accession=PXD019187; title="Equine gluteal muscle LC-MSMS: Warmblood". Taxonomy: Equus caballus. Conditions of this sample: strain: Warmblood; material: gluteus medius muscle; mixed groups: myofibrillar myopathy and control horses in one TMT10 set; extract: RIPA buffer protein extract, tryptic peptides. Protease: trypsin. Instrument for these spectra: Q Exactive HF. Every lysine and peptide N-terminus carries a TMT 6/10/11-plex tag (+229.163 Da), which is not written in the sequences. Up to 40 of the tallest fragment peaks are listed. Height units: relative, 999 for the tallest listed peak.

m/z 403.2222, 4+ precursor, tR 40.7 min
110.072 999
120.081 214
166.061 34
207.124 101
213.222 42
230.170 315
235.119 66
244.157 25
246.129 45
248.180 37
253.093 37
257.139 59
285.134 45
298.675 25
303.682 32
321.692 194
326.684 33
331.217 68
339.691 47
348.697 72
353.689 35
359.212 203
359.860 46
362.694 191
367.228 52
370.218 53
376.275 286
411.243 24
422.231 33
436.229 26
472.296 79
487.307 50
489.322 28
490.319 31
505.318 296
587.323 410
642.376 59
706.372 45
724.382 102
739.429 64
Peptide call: ELDHFPHEK
Chance of being right: 0.99
Modified residues: only the fixed ones
Formula: C68[13C]8H114N16[15N]2O20
Monoisotopic mass: 1608.8666 Da
Bonds covered: 8 of 8
From protein: Ferrochelatase (FECH, F6SY68)
Position in protein: 172-180
Observed mass: 1608.860 Da
Peak labels:
- 376.275: y1
- 505.318: y2
- 642.376: y3
- 321.692: y3++
- 739.429: y4
- 370.218: y4++
- 359.212: b1
- 472.296: b2
- 587.323: b3
- 724.382: b4
- 362.694: b4++
- 436.229: b5++
- 487.307: y2-H2O
- 244.157: y2-H2O++
- 706.372: b4-H2O
- 353.689: b4-H2O++
- 331.217: a1
- 207.124: int PH-CO
- 235.119: int PH
- 253.093: int DH
- 257.139: int HF-CO
- 285.134: int HF
- 110.072: immonium H
- 120.081: immonium F
- 230.170: tag ion